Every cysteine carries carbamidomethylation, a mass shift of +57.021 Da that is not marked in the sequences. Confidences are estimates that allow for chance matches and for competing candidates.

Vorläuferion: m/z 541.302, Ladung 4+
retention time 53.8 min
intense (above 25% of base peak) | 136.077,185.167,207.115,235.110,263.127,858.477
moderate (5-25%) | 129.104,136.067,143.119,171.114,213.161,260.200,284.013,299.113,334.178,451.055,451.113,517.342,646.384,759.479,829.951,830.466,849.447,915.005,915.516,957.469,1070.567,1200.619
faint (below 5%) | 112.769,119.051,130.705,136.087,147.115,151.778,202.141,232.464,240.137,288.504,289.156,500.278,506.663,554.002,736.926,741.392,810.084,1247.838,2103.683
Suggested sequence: YAVIGADLRDLSELEEKLK, 99%
Calculated monoisotopic mass: 2161.1630 Da | Bonds covered: 10 of 18 | Organism: Homo sapiens | Residues whose order the peaks leave open: Y1-A2, A6-D7, L8-E13, E16-K17
Marked peaks: 129.104: y1-18, 136.077: imm Y, 143.119: internal AV-28, 147.115: y1, 171.114: internal AV, 185.167: internal VI-28, 207.115: a2, 213.161: internal VI, 235.110: b2, 260.200: y2, 334.178: b3, 500.278: internal LEEK, 517.342: y4, 646.384: y5, 736.926: y12^2, 759.479: y6, 829.951: y14^2, 858.477: y15^2, 915.005: y16^2

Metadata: Sample source (organism): Homo sapiens. Proteins were digested with trypsin. Fragmented by HCD.